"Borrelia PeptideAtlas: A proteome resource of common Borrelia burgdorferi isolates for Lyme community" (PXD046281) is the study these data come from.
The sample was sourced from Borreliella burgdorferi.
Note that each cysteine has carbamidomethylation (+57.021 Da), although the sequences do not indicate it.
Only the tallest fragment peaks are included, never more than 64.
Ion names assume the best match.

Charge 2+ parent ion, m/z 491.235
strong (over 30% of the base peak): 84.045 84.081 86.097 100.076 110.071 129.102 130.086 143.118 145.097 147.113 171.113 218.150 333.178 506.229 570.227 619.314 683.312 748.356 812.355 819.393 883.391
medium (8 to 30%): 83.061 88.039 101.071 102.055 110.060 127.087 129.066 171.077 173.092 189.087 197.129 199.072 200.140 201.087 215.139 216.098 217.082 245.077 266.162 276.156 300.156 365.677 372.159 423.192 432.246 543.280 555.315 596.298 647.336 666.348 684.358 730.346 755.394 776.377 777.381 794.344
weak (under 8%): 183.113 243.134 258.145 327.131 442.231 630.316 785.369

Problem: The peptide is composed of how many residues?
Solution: It contains 10 residues.

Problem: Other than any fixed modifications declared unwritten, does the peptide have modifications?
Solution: Yes, as follows: acetylation on the N-terminus and deamidation on N8.

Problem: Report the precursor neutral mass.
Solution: In daltons, 980.455, from (m/z − 1.00728) × 2.

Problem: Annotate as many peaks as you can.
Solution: 147.113 is y1, 218.150 is y2, 333.178 is y3, 432.246 is y4, 171.077 is b2, 129.102 is y1-H2O, 130.086 is y1-NH3, 200.140 is y2-H2O, 543.280 is y5-NH3, 84.045 is imm. Q-NH3, 84.081 is imm. K-NH3, 101.071 is imm. Q, 110.071 is imm. H

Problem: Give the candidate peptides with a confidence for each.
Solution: [+42.0106]-AGGGHQVN[+0.9840]AK (prob. 90%)

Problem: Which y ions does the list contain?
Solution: y1, y2, y3 and y4.

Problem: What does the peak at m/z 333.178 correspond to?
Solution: The annotation at m/z 333.178 is y3, which stands for the last 3 residues (NAK), charge 1+.

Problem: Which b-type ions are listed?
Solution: b2.